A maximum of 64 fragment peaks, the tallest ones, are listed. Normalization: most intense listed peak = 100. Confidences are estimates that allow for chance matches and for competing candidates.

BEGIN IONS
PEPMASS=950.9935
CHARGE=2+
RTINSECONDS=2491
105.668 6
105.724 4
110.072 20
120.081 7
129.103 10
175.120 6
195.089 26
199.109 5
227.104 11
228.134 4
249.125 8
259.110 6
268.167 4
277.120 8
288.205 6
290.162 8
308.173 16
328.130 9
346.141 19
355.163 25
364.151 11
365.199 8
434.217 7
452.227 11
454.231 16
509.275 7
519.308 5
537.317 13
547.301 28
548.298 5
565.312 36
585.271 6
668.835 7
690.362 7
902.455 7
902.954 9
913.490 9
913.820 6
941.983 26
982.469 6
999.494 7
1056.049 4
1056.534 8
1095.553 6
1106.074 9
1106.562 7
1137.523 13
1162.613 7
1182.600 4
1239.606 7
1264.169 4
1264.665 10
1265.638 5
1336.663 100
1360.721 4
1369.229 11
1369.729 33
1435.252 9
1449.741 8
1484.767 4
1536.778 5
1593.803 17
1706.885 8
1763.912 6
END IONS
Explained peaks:
175.120 y1
288.205 y2
690.362 y6
982.469 y8
1095.553 y9
1239.606 y11
1336.663 y12
668.835 y12^2
1449.741 y13
1536.778 y14
1593.803 y15
1706.885 y16
1763.912 y17
195.089 b2
308.173 b3
365.199 b4
452.227 b5
565.312 b6
290.162 b3-H2O
434.217 b5-H2O
547.301 b6-H2O
537.317 a6
941.983 precursor-H2O^2
228.134 int. GIG
268.167 int. LPG
346.141 int. YEA-H2O
364.151 int. YEA
110.072 immonium H
Likeliest peptide: HGIGSLPGSLYEAAMELR
Assignment confidence: 0.99
Error: +11.1 ppm; Explained intensity: 58%; Bonds covered: 12 of 17; Protein: Glutamine synthetase, type I (glnA, Q725N2); Protein positions: 386-403; Measured neutral mass: 1899.972 Da

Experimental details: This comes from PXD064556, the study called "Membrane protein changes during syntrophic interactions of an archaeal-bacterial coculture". Organisms in this study: Nitratidesulfovibrio vulgaris str. Hildenborough and Methanococcus maripaludis S2. Sample details: material: whole cells; medium: CCMA medium, anaerobic, 37 °C; time: stationary phase. Proteolytic enzyme: trypsin. Acquisition details: instrument Orbitrap Exploris 480, fragmentation HCD.